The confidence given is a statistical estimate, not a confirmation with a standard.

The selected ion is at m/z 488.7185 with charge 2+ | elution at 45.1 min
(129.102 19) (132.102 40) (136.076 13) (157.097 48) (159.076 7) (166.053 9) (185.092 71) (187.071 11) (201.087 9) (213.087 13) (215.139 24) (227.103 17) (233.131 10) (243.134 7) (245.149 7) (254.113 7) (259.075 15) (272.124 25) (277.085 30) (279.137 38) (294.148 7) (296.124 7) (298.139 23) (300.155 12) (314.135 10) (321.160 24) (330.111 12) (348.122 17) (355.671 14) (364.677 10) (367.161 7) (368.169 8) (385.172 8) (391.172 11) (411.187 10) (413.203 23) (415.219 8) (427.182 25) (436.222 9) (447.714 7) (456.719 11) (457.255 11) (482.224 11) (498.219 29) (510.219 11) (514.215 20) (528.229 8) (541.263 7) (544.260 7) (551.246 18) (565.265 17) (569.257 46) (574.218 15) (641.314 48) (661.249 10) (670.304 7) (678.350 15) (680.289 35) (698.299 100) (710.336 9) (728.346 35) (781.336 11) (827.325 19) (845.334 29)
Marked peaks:
698.299 → b7
185.092 → b2
641.314 → y6-CH4SO
157.097 → a2
569.257 → b6
132.102 → y1
279.137 → y2
680.289 → b7-H2O
728.346 → y7-CH4SO
277.085 → int(EM[Oxidation])
498.219 → b5
845.334 → b8
272.124 → b3
427.182 → int(PEAE)
215.139 → y2-CH4SO
298.139 → int(PEA)
827.325 → b8-H2O
551.246 → b6-H2O
227.103 → int(PE)
348.122 → int(AEM[Oxidation])
259.075 → int(EM[Oxidation]-H2O)
574.218 → int(PEAEM[Oxidation])
330.111 → int(AEM[Oxidation]-H2O)
456.719 → p-CH4SO^2
781.336 → b8-CH4SO
482.224 → int(PSPEA)
411.187 → int(PSPE)
314.135 → int(SPE)
201.087 → int(EA)
385.172 → int(SPEA)
415.219 → y4-CH4SO
254.113 → b3-H2O
296.124 → int(SPE-H2O)
670.304 → a7
541.263 → a6
544.260 → y5-CH4SO
Suggested sequence: SPSPEAEM[Oxidation]L [confident, 99%]
Modified residues: oxidation on M8 | Chemical formula: C40H65N9O17S | Calculated monoisotopic mass: 975.4219 Da | Mass error: +0.5 ppm | Bonds covered: 6 of 8 | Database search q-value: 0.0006 | Protein match: Indolethylamine N-methyltransferase (INMT, O95050) | Observed mass: 975.422 Da | Order not shown by the fragments: S1-P2, P4-E5

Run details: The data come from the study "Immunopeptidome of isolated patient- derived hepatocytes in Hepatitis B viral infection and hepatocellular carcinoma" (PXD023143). The sample was obtained from Homo sapiens. Recorded for this sample: extract: HLA-I bound peptides (immunoprecipitation). The peptides under study were measured in the absence of a protease digestion step. Instrument used: Orbitrap Fusion Lumos. Fragmentation used: HCD.